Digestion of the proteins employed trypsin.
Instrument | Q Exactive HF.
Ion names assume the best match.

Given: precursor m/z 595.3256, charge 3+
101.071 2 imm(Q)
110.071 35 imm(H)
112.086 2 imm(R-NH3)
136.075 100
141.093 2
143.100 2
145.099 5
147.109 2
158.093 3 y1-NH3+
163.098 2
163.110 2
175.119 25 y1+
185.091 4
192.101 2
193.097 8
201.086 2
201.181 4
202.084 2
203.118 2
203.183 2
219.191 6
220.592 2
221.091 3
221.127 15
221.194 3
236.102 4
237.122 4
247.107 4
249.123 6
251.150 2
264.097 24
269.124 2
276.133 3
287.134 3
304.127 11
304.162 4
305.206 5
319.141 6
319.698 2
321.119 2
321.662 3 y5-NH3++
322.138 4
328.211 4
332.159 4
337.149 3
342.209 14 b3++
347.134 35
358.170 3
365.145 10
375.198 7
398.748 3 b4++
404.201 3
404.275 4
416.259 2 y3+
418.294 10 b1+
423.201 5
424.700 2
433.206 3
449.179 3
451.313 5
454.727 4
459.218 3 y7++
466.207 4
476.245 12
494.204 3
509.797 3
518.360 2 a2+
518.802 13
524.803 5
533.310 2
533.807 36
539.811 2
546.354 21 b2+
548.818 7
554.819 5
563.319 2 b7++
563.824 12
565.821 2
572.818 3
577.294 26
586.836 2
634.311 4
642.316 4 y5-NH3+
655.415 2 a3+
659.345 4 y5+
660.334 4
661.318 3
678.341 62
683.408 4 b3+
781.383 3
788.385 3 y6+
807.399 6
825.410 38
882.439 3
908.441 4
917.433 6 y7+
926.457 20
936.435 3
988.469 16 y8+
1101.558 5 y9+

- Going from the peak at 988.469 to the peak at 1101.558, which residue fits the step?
  Between the peaks lies a gap of 113.089, matching leucine or isoleucine (L/I), for which the residue mass is 113.084.

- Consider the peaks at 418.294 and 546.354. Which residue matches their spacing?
  The residue matching the gap of 128.060 is glutamine (Q), residue mass 128.059.

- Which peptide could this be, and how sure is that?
  (itraq8)-LQHLAEENEQLR
Conf.: high, 99%

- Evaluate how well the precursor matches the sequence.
  Theory gives m/z 595.3250; the error is then +1.0 ppm.